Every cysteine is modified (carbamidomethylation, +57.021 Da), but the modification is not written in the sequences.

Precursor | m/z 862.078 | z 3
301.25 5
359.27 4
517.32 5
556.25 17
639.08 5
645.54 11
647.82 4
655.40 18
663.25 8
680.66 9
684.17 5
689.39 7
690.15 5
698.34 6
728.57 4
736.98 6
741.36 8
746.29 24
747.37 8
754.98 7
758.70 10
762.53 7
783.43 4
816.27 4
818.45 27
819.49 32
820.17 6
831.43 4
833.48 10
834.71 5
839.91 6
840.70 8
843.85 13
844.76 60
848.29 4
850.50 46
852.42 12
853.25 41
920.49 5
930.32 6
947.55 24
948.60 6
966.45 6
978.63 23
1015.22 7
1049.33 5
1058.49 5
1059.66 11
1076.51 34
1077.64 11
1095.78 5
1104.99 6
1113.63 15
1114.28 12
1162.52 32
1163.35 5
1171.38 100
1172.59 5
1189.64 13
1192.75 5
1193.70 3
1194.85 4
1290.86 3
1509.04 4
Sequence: VPDEDVKPEIATTIENSEEEDPK
Reliability: very high, 99%
Competing matches: none
Modifications: none | Theoretical neutral mass: 2583.2076 Da | Intensity explained: 53% | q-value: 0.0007 | From protein: Uncharacterized protein YFR016C (YFR016C, P43597) | Precursor neutral mass: 2583.212 Da | Residues whose order the peaks leave open: V1-P2, E4-D5, E9-A11, S17-E19, P22-K23
Fragment assignments:
| m/z | ion |
|---|---|
| 359.27 | y3 |
| 556.25 | b5 |
| 655.40 | b6 |
| 689.39 | b13-H2O 2+ |
| 746.29 | y6 or b14-H2O 2+ |
| 754.98 | b14 2+ |
| 758.70 | y20 3+ |
| 783.43 | b7 |
| 819.49 | b15 2+ |
| 833.48 | y7 |
| 853.25 | y15 2+ |
| 947.55 | y8 |
| 948.60 | y8 isotope |
| 1015.22 | y18 2+ |
| 1049.33 | b19 2+ |
| 1058.49 | y9-H2O |
| 1076.51 | y9 |
| 1077.64 | y9 isotope |
| 1113.63 | b20 2+ |
| 1162.52 | b21-H2O 2+ or b21-NH3 2+ |
| 1171.38 | b21 2+ |
| 1189.64 | y10 |
| 1193.70 | b11 |
| 1194.85 | y21 2+ |

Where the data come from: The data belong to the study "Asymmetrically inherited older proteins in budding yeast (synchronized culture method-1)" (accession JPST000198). The sample was sourced from Saccharomyces cerevisiae. Conditions of this sample: material: mother cells; treatment: alpha-factor synchronization; time: one cell cycle after G1 release; fraction: fraction 1. Proteins were cut into peptides with trypsin. Instrument = LTQ Orbitrap. Fragment m/z values are accurate only to about 0.5.